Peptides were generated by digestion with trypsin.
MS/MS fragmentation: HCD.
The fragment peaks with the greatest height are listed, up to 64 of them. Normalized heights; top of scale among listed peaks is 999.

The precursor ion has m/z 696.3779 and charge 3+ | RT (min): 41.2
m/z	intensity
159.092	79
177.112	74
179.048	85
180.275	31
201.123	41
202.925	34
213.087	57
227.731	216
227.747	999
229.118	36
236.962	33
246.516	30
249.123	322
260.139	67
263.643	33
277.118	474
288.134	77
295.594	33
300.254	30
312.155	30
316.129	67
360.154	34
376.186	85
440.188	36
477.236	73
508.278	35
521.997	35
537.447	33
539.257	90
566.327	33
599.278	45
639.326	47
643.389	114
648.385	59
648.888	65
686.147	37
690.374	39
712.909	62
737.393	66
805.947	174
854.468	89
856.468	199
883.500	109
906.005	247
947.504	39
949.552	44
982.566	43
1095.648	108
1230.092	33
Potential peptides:
* FEVTWETVLVSSHGAVVVK, probability 0.90
Chemical formula: C97H151N23O28
Calculated monoisotopic mass: 2086.1099 Da
Bond coverage: 8 of 18
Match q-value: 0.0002
Order taken from the database: F1-E2, T7-V8, S11-K19
Labelled peaks:
159.092	79	imm W
177.112	74	unknown
179.048	85	unknown
180.275	31	unknown
201.123	41	internal VT
202.925	34	unknown
213.087	57	unknown
227.731	216	unknown
227.747	999	unknown
229.118	36	internal EV
236.962	33	unknown
246.516	30	unknown
249.123	322	a(2)
260.139	67	internal TW-CO
263.643	33	unknown
277.118	474	b(2)
288.134	77	internal TW
295.594	33	unknown
300.254	30	unknown
312.155	30	unknown
316.129	67	internal WE
360.154	34	unknown
376.186	85	b(3)
440.188	36	unknown
477.236	73	b(4)
508.278	35	unknown
521.997	35	unknown
537.447	33	unknown
539.257	90	unknown
566.327	33	unknown
599.278	45	unknown
639.326	47	unknown
643.389	114	unknown
648.385	59	y(13) 2+
648.888	65	y(13) 2+ 13C
686.147	37	unknown
690.374	39	parent-H2O 3+
712.909	62	y(14) 2+
737.393	66	unknown
805.947	174	y(15) 2+
854.468	89	unknown
856.468	199	y(16) 2+
883.500	109	y(9)
906.005	247	y(17) 2+
947.504	39	unknown
949.552	44	unknown
982.566	43	y(10)
1095.648	108	y(11)
1230.092	33	unknown